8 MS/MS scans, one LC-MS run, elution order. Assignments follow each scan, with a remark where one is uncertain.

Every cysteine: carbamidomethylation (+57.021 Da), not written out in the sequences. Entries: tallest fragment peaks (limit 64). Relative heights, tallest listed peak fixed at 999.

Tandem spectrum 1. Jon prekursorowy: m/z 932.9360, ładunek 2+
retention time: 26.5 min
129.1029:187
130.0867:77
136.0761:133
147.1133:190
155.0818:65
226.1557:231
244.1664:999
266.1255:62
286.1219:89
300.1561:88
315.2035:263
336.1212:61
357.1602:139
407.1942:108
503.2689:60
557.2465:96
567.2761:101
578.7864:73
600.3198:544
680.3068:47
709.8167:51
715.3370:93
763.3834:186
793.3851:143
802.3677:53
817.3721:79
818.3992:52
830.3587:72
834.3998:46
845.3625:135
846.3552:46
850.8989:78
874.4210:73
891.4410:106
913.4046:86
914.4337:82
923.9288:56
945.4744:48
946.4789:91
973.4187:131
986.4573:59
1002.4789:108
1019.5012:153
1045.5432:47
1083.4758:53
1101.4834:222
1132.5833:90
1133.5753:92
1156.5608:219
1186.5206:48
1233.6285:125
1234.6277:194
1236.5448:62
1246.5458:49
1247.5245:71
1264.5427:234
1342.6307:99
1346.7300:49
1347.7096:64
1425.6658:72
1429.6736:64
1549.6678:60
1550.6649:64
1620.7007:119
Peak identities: 147.1133 is y1 +K | 244.1664 is y2 +P | 315.2035 is y3 +A | 503.2689 is y5 +GM | 600.3198 is y6 +P | 763.3834 is y7 +Y | 891.4410 is y8 +Q | 1019.5012 is y9 +Q | 1156.5608 is y10 +H | 578.7864 is y10^2+ | 1342.6307 is y11 +W | 1429.6736 is y12 +S | 715.3370 is y12^2+ | 793.3851 is y14^2+ +GV | 850.8989 is y15^2+ +N(+0.98) | 336.1212 is b3 +YN(+0.98)G | 845.3625 is b7 | 973.4187 is b8 +Q | 1101.4834 is b9 +Q | 1264.5427 is b10 +Y | 709.8167 is b12^2+ +PG | 1549.6678 is b13 +M | 1620.7007 is b14 +A | 129.1029 is y1-H2O | 130.0867 is y1-NH3 | 226.1557 is y2-H2O | 874.4210 is y8-NH3 | 1002.4789 is y9-NH3 | 1083.4758 is b9-H2O | 1247.5245 is b10-NH3 | 1236.5448 is a10 | 155.0818 is internal-PG | 266.1255 is internal-HQ | 286.1219 is internal-PGM | 357.1602 is internal-PGMA | 557.2465 is internal-HQQY | 136.0761 is immonium Y | 1550.6649 is b13 iso1
Best candidate: YN(+0.98)GVSWHQQYPGMAPK with an M+1 precursor (90%)
Monoisotopic mass: 1862.8410 Da | Measured neutral mass: 1863.857 Da (M+1 peak) | Residues whose order the peaks leave open: none

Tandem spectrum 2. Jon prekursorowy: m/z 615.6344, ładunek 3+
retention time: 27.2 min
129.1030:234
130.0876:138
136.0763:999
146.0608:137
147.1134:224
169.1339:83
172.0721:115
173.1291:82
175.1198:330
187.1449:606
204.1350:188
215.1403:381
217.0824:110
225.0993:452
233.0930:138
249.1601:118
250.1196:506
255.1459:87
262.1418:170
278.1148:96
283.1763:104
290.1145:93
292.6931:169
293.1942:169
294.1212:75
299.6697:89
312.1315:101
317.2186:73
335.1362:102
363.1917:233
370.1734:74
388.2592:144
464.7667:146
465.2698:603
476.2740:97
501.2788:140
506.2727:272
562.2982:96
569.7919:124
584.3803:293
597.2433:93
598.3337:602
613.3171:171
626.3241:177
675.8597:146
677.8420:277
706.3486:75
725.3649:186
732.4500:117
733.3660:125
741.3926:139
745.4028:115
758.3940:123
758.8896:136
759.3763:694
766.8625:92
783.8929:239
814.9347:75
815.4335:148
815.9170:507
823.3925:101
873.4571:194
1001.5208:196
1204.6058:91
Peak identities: 147.1134 is y1 +K | 262.1418 is y2 +D | 363.1917 is y3 +T | 476.2740 is y4 +L | 626.3241 is y10^2+ | 675.8597 is y11^2+ +V | 733.3660 is y12^2+ +D | 783.8929 is y13^2+ +T | 278.1148 is b2 +NY | 129.1030 is y1-H2O | 130.0876 is y1-NH3 | 250.1196 is a2 | 136.0763 is immonium Y
Best candidate: NYTDVYDRNNLLTDK with an M+1 precursor (99%)
Monoisotopic mass: 1842.8748 Da | Measured neutral mass: 1843.881 Da (M+1 peak) | Residues whose order the peaks leave open: N1-Y2, Y6-L11

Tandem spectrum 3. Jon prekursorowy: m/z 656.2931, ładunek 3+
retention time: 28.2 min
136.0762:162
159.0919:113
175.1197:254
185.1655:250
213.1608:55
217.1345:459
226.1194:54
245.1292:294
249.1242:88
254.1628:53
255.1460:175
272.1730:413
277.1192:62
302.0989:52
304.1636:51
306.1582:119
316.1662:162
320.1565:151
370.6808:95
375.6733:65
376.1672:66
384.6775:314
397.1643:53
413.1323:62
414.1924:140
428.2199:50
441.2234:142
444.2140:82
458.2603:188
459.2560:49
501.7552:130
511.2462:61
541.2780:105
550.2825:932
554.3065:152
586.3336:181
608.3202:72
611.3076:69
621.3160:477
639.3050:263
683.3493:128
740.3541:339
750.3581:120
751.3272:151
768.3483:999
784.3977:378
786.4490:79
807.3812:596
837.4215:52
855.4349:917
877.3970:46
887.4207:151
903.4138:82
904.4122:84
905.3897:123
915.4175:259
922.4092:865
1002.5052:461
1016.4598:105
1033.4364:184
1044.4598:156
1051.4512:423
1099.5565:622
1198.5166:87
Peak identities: 175.1197 is y1 +R | 272.1730 is y2 +P | 621.3160 is y4 +YW | 750.3581 is y5 +E | 807.3812 is y6 +G | 922.4092 is y7 +N(+0.98) | 1051.4512 is y8 +E | 1198.5166 is y9 +F | 903.4138 is y14^2+ | 414.1924 is b3 +CPR | 511.2462 is b4 +P | 639.3050 is b5 +Q | 320.1565 is b5^2+ | 768.3483 is b6 +E | 384.6775 is b6^2+ | 915.4175 is b7 +F | 1044.4598 is b8 +E | 254.1628 is y2-H2O | 255.1460 is y2-NH3 | 441.2234 is y3-NH3 | 905.3897 is y7-NH3 | 1033.4364 is y8-H2O | 397.1643 is b3-NH3 | 751.3272 is b6-NH3 | 375.6733 is b6-H2O^2+ | 376.1672 is b6-NH3^2+ | 611.3076 is a5 | 740.3541 is a6 | 887.4207 is a7 | 1016.4598 is a8 | 226.1194 is internal-PQ | 249.1242 is internal-EF-CO | 277.1192 is internal-EF | 302.0989 is internal-EN(+0.98)G | 608.3202 is internal-PRPQE | 136.0762 is immonium Y | 159.0919 is immonium W
Best candidate: CPRPQEFEN(+0.98)GEYWPR with an M+1 precursor (90%)
Monoisotopic mass: 1964.8475 Da | Measured neutral mass: 1965.857 Da (M+1 peak) | Residues whose order the peaks leave open: P2-R3, Y12-W13

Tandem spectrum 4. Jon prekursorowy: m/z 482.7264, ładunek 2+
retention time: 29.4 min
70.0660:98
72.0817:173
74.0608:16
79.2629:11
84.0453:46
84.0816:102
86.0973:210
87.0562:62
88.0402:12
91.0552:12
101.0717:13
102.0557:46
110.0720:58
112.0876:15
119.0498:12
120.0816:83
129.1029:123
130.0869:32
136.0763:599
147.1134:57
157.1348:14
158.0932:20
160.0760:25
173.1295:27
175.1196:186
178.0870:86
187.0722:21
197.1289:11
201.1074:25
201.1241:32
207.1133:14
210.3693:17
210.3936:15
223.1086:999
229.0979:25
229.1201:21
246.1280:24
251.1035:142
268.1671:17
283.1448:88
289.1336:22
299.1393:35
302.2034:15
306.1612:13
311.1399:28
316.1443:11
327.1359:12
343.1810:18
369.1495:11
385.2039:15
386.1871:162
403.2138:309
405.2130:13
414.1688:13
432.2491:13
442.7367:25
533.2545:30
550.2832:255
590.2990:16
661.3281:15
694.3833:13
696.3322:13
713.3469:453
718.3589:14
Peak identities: 175.1196 is y1 +R | 306.1612 is y2 +M | 403.2138 is y3 +P | 550.2832 is y4 +F | 713.3469 is y5 +Y | 251.1035 is b2 +SY | 414.1688 is b3 +Y | 158.0932 is y1-NH3 | 289.1336 is y2-NH3 | 385.2039 is y3-H2O | 386.1871 is y3-NH3 | 533.2545 is y4-NH3 | 223.1086 is a2 | 283.1448 is internal-YF-CO | 299.1393 is internal-YY-CO | 311.1399 is internal-YF | 327.1359 is internal-YY | 70.0660 is immonium P | 112.0876 is immonium R-NH3 | 120.0816 is immonium F | 136.0763 is immonium Y
Best candidate: SYYFPMR with an M+1 precursor (98%)
Monoisotopic mass: 962.4320 Da | Measured neutral mass: 963.438 Da (M+1 peak) | Residues whose order the peaks leave open: S1-Y2

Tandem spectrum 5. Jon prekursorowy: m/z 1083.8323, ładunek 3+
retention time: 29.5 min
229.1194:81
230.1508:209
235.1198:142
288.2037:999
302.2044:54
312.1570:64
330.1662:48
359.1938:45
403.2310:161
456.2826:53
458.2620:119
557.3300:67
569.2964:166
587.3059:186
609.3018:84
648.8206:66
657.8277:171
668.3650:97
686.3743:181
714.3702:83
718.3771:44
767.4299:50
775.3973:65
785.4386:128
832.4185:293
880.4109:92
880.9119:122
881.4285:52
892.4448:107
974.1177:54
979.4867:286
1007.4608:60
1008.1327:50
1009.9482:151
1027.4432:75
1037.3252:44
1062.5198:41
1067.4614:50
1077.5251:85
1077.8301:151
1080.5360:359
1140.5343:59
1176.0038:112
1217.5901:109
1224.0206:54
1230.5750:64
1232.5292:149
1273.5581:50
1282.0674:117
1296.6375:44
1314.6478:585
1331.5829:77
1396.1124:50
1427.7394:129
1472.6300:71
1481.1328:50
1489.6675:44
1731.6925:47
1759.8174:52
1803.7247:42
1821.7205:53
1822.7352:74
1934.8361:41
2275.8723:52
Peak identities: 288.2037 is y2 +IR | 403.2310 is y3 +D | 718.3771 is y6 +SLD | 775.3973 is y7 +G | 832.4185 is y8 +G | 979.4867 is y9 +F | 1080.5360 is y10 +T | 1217.5901 is y11 +H | 609.3018 is y11^2+ | 1314.6478 is y12 +P | 657.8277 is y12^2+ | 1427.7394 is y13 +L | 714.3702 is y13^2+ | 1759.8174 is y16 +CGD | 880.4109 is y16^2+ | 1009.9482 is y19^2+ +GSD | 1067.4614 is y20^2+ +D | 1232.5292 is y23^2+ +NSE | 1282.0674 is y24^2+ +V | 1331.5829 is y25^2+ +V | 1396.1124 is y26^2+ +E | 1007.4608 is y28^3+ +TK | 229.1194 is b2 +EV | 330.1662 is b3 +T | 458.2620 is b4 +K | 587.3059 is b5 +E | 686.3743 is b6 +V | 785.4386 is b7 +V | 1489.6675 is b14 | 1934.8361 is b18 | 1481.1328 is b28^2+ | 1062.5198 is y10-H2O | 1296.6375 is y12-H2O | 648.8206 is y12-H2O^2+ | 1224.0206 is y23-NH3^2+ | 312.1570 is b3-H2O | 569.2964 is b5-H2O | 668.3650 is b6-H2O | 767.4299 is b7-H2O | 1472.6300 is b14-NH3 | 1803.7247 is b17-H2O | 1077.8301 is prec-NH3^3+ | 230.1508 is internal-TK | 235.1198 is internal-PH | 359.1938 is internal-TKE | 456.2826 is internal-KEVV | 880.9119 is y16^2+ iso1
Best candidate: EVTKEVVNSEDGSDCGDLPHTFGGSLDDIR with an M+1 precursor (99%)
Monoisotopic mass: 3247.4575 Da | Measured neutral mass: 3248.475 Da (M+1 peak) | Residues whose order the peaks leave open: E1-V2, N8-E10, G12-D14, C15-D17, S25-D27, I29-R30

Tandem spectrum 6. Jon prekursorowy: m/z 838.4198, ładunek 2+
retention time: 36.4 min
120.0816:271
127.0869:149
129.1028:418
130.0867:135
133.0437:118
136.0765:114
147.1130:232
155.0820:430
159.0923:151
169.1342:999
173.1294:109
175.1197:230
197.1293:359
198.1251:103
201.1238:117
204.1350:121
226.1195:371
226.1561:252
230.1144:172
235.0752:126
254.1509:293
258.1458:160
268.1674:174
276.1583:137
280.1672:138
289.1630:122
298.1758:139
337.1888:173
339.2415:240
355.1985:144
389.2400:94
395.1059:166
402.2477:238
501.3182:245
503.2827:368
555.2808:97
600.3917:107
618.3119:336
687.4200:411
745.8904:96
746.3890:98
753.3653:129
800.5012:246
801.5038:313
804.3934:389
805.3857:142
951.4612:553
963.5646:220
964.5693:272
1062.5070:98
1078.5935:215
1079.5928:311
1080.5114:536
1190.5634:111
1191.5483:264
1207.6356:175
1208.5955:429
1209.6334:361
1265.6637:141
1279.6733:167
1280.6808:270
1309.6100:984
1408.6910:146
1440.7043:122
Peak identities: 147.1130 is y1 +K | 276.1583 is y2 +E | 389.2400 is y3 +L | 503.2827 is y4 +N | 618.3119 is y5 +D | 804.3934 is y6 +W | 951.4612 is y7 +F | 1080.5114 is y8 +E | 1309.6100 is y10 +TQ | 1408.6910 is y11 +V | 753.3653 is y12^2+ +P | 268.1674 is b3 +LGP | 129.1028 is y1-H2O | 130.0867 is y1-NH3 | 258.1458 is y2-H2O | 1062.5070 is y8-H2O | 1190.5634 is y9-H2O | 1191.5483 is y9-NH3 | 254.1509 is internal-GPV | 280.1672 is internal-PVT-H2O | 298.1758 is internal-PVT | 355.1985 is internal-GPVT | 555.2808 is internal-PVTQE | 120.0816 is immonium F | 159.0923 is immonium W
Best candidate: LGPVTQEFWDNLEK (50%); alternatively IGPVTQEFWDNLEK (50%)
Mass alone cannot separate the I and L versions.
Measured neutral mass: 1674.825 Da

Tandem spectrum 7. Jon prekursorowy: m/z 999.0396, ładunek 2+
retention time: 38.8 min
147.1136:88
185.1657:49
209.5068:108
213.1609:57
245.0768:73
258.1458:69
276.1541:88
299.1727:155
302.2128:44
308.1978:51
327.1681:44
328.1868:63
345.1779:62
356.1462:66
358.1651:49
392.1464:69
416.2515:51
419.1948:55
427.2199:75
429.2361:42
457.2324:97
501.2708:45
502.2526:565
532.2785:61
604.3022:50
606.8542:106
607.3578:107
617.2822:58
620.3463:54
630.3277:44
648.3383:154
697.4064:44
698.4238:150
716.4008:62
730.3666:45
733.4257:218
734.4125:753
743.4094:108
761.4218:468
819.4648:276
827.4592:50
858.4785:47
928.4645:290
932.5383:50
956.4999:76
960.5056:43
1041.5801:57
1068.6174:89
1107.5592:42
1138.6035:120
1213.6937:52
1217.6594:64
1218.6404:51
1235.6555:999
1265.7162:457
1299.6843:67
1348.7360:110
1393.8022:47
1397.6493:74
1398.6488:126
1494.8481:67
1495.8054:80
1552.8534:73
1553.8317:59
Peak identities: 147.1136 is y1 +K | 276.1541 is y2 +E | 502.2526 is y4 +PE | 617.2822 is y5 +D | 730.3666 is y6 +L | 928.4645 is y8 +PT | 1138.6035 is y10 +PL | 1235.6555 is y11 +P | 1348.7360 is y12 +L | 1495.8054 is y13 +F | 1552.8534 is y14 +G | 345.1779 is b3 +KTD | 501.2708 is b5 +VG | 648.3383 is b6 +F | 761.4218 is b7 +L | 858.4785 is b8 +P | 1068.6174 is b10 +PL | 1494.8481 is b14 | 258.1458 is y2-H2O | 1217.6594 is y11-H2O | 1218.6404 is y11-NH3 | 327.1681 is b3-H2O | 427.2199 is b4-NH3 | 630.3277 is b6-H2O | 743.4094 is b7-H2O | 620.3463 is a6 | 733.4257 is a7 | 308.1978 is internal-LPP | 356.1462 is internal-PEE | 419.1948 is internal-DVGF
Best candidate: KTDVGFLPPLPTLDPEEK with an M+1 precursor (99%)
Monoisotopic mass: 1995.0565 Da | Measured neutral mass: 1996.065 Da (M+1 peak) | Residues whose order the peaks leave open: K1-D3, P9-L10, P11-T12, P15-E16

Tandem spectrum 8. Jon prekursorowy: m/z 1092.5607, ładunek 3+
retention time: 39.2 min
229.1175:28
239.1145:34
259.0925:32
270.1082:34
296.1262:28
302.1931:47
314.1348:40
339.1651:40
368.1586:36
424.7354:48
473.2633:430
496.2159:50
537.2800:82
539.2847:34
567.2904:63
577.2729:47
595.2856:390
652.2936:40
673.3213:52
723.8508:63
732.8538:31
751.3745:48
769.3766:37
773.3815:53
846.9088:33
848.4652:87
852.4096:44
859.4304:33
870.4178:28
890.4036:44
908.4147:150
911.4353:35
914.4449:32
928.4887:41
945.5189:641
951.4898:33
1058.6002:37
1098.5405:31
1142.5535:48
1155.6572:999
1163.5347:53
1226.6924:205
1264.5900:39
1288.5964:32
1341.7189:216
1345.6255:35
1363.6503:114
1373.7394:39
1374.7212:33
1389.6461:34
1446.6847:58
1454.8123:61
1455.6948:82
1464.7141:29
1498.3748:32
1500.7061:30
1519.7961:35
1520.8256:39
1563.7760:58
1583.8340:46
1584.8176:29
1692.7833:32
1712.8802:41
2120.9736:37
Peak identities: 537.2800 is y4 | 848.4652 is y7 +PTL | 424.7354 is y7^2+ | 945.5189 is y8 +P | 473.2633 is y8^2+ | 1058.6002 is y9 +L | 1155.6572 is y10 +P | 1226.6924 is y11 +A | 1341.7189 is y12 +D | 1454.8123 is y13 +L | 1583.8340 is y14 +E | 1712.8802 is y15 +E | 239.1145 is b2 +TH | 368.1586 is b3 +E | 496.2159 is b5 +AG | 595.2856 is b6 +V | 908.4147 is b9 +PSE | 1163.5347 is b12 +PSA | 1264.5900 is b13 +T | 1363.6503 is b14 +V | 1464.7141 is b15 +T | 732.8538 is b15^2+ | 1563.7760 is b16 +V | 846.9088 is b17^2+ +E | 911.4353 is b18^2+ +E | 928.4887 is y8-NH3 | 577.2729 is b6-H2O | 890.4036 is b9-H2O | 673.3213 is b14-H2O^2+ | 1446.6847 is b15-H2O | 723.8508 is b15-H2O^2+ | 773.3815 is b16-H2O^2+ | 567.2904 is a6 | 229.1175 is internal-VE | 259.0925 is internal-EE | 296.1262 is internal-PSE-H2O | 314.1348 is internal-PSE
Best candidate: THEAGVPSEPSATVTVEELDAPLPPTLSFQR (75%)
Measured neutral mass: 3274.660 Da

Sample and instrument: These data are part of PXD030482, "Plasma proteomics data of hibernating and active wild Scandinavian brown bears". Sample organism: Ursus arctos arctos. Plasma proteomics of wild subadult Scandinavian brown bears sampled during hibernation (winter) and in the active state (summer). Paired winter and summer samples from the same bears allow identification of proteins linked to hibernation physiology. Peptides were produced with trypsin as the protease. Fragment spectra were generated by HCD and measured on Q Exactive HF.